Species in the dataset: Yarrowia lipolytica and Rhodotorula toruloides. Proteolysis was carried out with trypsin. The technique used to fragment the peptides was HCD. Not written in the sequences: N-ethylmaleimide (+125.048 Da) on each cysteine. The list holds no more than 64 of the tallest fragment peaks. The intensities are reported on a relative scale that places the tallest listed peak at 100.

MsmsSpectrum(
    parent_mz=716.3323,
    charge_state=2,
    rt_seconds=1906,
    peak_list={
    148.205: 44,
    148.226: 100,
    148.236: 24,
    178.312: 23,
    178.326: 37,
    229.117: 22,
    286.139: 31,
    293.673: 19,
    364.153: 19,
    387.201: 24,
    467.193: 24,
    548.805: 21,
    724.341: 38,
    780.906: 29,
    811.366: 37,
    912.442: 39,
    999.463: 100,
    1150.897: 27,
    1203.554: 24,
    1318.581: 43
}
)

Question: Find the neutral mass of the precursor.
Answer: (m/z − 1.00728) × 2 = 1430.650 Da.

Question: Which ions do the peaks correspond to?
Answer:
724.34: y8
811.37: y9 +S
912.44: y10 +T
999.46: y11 +S
1203.55: y13 +GF
1318.58: y14 +D
229.12: b2 +ID
286.14: b3 +G

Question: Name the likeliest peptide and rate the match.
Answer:
  IDGFSTSTSSSASGK | secure, 99%

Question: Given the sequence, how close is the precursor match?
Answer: m/z (calc) = 716.3335; error = -1.7 ppm.